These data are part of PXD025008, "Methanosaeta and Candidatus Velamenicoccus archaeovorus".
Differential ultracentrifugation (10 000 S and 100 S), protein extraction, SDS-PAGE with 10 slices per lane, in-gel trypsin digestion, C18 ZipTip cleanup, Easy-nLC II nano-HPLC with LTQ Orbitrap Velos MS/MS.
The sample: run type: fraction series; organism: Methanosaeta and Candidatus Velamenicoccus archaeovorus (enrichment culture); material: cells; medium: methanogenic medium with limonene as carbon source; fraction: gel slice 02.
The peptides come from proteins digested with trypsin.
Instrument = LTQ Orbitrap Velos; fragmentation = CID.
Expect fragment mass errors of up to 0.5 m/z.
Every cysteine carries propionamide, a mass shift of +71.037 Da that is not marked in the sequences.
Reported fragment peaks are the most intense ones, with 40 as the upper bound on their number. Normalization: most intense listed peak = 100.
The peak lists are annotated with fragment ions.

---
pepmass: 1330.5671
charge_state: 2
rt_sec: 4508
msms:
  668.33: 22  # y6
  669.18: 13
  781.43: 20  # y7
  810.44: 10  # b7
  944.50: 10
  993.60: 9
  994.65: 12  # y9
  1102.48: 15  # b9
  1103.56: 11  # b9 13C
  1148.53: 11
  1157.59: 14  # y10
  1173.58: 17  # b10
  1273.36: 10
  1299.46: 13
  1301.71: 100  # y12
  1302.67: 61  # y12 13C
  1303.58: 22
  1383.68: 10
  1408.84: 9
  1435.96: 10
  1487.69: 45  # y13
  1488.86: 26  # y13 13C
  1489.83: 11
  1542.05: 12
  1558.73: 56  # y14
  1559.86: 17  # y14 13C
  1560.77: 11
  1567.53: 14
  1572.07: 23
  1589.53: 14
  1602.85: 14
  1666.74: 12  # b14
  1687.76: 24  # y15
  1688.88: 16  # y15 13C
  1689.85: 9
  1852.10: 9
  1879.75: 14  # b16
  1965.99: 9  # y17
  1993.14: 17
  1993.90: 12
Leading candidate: VM(ox)ADDFDYEAWGSYNVIGFMADK
Estimated confidence: 90%
Modified residues: oxidation on M2 | Formula: C120H166N26O39S2 | Precursor error: -1.9 ppm | Explained intensity: 65% | Backbone bonds with an ion: 10 of 22 | Stretches of unproven order: V1-F6, G12-S13, N15-V16, G18-K23